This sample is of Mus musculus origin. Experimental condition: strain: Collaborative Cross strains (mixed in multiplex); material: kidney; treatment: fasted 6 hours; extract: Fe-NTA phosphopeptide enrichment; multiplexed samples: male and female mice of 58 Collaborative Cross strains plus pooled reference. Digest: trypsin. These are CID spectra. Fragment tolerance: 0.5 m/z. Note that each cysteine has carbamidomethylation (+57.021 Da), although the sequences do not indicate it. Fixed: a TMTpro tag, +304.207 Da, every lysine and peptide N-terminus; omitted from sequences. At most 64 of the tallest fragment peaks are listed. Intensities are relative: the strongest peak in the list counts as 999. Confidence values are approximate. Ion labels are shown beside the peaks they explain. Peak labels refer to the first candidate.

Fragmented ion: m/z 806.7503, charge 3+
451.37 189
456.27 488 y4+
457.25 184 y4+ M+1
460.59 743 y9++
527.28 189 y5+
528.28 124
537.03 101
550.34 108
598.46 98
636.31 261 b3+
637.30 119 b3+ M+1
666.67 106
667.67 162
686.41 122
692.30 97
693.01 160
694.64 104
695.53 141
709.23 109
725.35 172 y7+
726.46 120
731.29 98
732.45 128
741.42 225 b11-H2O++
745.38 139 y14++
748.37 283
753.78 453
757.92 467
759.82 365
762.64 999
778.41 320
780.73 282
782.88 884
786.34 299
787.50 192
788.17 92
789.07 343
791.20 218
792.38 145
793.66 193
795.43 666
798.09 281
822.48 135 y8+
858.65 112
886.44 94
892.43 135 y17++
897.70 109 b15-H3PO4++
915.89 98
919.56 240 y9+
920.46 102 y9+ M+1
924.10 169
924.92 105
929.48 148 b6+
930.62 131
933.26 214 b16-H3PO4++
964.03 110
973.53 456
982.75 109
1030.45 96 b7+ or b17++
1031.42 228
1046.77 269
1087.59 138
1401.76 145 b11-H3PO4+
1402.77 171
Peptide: PFSPPVTSNTS[Phospho]PPPTAPLAR
Estimated confidence: 65%
Runners-up: PFSPPVTS[Phospho]NTSPPPTAPLAR [15%]
The site of the modification is ambiguous.
Neutral mass: 2417.229 Da